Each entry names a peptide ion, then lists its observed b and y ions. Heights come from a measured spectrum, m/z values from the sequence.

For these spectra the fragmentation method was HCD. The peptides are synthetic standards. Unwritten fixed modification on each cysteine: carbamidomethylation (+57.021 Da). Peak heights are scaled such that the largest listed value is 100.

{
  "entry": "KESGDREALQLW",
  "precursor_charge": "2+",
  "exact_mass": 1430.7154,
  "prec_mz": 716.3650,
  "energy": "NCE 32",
  "mzs": [205.097, 258.145, 318.181, 345.177, 437.207, 446.240, 493.749, 517.225, 544.280, 557.778, 614.320, 673.326, 802.369, 873.406, 915.505, 986.490, 1087.553, 1114.549, 1174.585, 1227.633, 1303.628],
  "intensities": [38, 5, 32, 1, 5, 2, 20, 4, 5, 100, 48, 3, 3, 9, 8, 36, 9, 44, 24, 9, 12],
  "ann": ["y1", "b2", "y2", "b3", "b8++", "y3", "b9++", "b5", "y9++", "b10++", "b11++", "b6", "b7", "b8", "y7", "b9", "y9", "b10", "y10", "b11", "y11"]
}

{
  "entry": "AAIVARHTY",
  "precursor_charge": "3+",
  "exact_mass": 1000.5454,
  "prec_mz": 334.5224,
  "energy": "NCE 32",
  "mzs": [143.081, 182.081, 283.129, 324.167, 373.701, 420.188, 430.243, 576.289, 582.372, 647.326, 746.394, 859.478],
  "intensities": [13, 18, 10, 3, 7, 12, 2, 9, 1, 77, 100, 2],
  "ann": ["b2", "y1", "y2", "y5++", "y6++", "y3", "y7++", "y4", "b6", "y5", "y6", "y7"]
}

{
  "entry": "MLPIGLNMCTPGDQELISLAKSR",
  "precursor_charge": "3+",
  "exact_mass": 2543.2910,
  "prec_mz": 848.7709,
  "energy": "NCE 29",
  "mzs": [175.119, 245.132, 262.151, 331.203, 342.185, 387.745, 390.246, 461.283, 512.290, 574.367, 625.374, 661.399, 757.912, 774.483, 837.928, 887.567, 903.448, 960.469, 1016.610, 1017.011, 1030.488, 1045.522, 1102.064, 1142.081, 1144.668, 1150.590, 1316.717, 1413.770, 1514.817],
  "intensities": [15, 44, 16, 12, 14, 10, 18, 32, 13, 20, 8, 100, 26, 57, 28, 28, 20, 32, 15, 14, 15, 67, 13, 9, 19, 48, 8, 46, 8],
  "ann": ["y1", "b2", "y2", "y6++", "b3", "y7++", "y3", "y4", "b5", "y5", "b6", "y6", "y14++", "y7", "y15++", "y8", "y16++", "y17++", "y9", "y18++", "b9", "y19++", "y20++", "b21++", "y10", "y21++", "y12", "y13", "y14"]
}

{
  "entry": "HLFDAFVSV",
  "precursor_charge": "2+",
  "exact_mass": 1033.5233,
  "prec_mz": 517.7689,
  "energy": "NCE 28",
  "mzs": [118.086, 205.118, 251.150, 304.187, 366.179, 398.219, 415.713, 459.229, 513.246, 584.283, 731.351, 830.420, 917.452],
  "intensities": [17, 86, 11, 4, 2, 3, 1, 6, 6, 35, 100, 49, 6],
  "ann": ["y1", "y2", "b2", "y3", "b6++", "b3", "b7++", "b8++", "b4", "b5", "b6", "b7", "b8"]
}

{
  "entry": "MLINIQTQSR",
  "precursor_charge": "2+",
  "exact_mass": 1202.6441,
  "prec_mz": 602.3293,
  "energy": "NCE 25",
  "mzs": [175.119, 245.132, 262.151, 358.216, 390.210, 423.725, 472.259, 480.267, 491.257, 536.809, 585.343, 619.316, 713.401, 732.400, 846.443, 942.508, 959.527, 1072.611],
  "intensities": [3, 82, 8, 17, 7, 3, 20, 35, 27, 9, 13, 69, 3, 35, 100, 6, 65, 5],
  "ann": ["y1", "b2", "y2", "b3", "y3", "y7++", "b4", "y8++", "y4", "y9++", "b5", "y5", "b6", "y6", "y7", "b8", "y8", "y9"]
}

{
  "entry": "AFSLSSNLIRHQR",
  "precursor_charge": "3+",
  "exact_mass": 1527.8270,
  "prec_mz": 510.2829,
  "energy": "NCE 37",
  "mzs": [175.119, 219.113, 303.178, 306.145, 440.236, 512.294, 555.810, 612.352, 655.868, 729.402],
  "intensities": [22, 11, 8, 4, 6, 8, 35, 20, 100, 5],
  "ann": ["y1", "b2", "y2", "b3", "y3", "y8++", "y9++", "y10++", "y11++", "y12++"]
}

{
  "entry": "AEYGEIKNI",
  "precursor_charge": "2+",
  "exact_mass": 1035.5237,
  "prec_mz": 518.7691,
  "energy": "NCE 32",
  "mzs": [132.102, 201.087, 246.145, 364.150, 374.240, 418.729, 421.172, 487.324, 550.214, 616.366, 663.298, 673.388, 836.451, 905.436, 965.494],
  "intensities": [12, 100, 16, 5, 57, 15, 5, 28, 9, 11, 5, 54, 55, 9, 3],
  "ann": ["y1", "b2", "y2", "b3", "y3", "y7++", "b4", "y4", "b5", "y5", "b6", "y6", "y7", "b8", "y8"]
}

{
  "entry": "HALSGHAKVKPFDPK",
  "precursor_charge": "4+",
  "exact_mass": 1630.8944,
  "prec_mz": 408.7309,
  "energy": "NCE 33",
  "mzs": [147.113, 209.103, 244.166, 302.154, 322.187, 337.672, 343.875, 359.193, 376.221, 401.720, 408.568, 425.244, 451.254, 463.586, 466.241, 515.308, 603.314, 637.362, 674.337, 802.432],
  "intensities": [32, 32, 100, 27, 4, 4, 4, 2, 3, 9, 2, 4, 8, 13, 24, 5, 9, 2, 4, 2],
  "ann": ["y1", "b2", "y2", "b6++", "b3", "b7++", "y9+++", "y3", "b11+++", "b8++", "y11+++", "b12+++", "b9++", "b13+++", "b5", "y9++", "y5", "b12++", "b7", "b8"]
}